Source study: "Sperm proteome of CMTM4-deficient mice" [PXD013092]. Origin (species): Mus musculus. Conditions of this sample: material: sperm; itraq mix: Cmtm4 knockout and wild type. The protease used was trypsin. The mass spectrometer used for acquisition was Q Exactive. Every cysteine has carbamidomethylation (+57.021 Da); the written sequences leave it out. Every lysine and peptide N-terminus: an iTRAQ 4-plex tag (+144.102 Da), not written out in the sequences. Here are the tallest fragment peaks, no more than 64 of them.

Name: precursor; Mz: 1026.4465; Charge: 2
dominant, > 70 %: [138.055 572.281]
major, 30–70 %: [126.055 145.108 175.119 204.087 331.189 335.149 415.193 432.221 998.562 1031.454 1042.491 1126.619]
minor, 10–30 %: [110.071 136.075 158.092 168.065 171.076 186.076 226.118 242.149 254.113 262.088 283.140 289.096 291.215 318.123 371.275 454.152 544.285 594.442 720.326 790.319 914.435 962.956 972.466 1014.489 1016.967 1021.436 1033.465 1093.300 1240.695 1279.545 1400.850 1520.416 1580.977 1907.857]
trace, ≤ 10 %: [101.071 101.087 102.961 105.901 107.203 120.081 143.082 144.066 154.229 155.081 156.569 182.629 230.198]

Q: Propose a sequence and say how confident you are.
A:
- WTCQWDLQYYECR, almost certain, 99%

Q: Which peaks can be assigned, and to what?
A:
145.108 → intact tag
1031.454 → y7
335.149 → y2
175.119 → y1
331.189 → b1
158.092 → y1-NH3
318.123 → y2-NH3
136.075 → Imm-Y
1021.436 → b6
720.326 → b4
790.319 → y5
101.071 → Imm-Q

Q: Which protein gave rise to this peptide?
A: Plexin-B2 (Plxnb2, B2RXS4), residues 637 to 649; number of other genes with the same peptide: 1.

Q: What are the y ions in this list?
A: y1, y2, y5 and y7.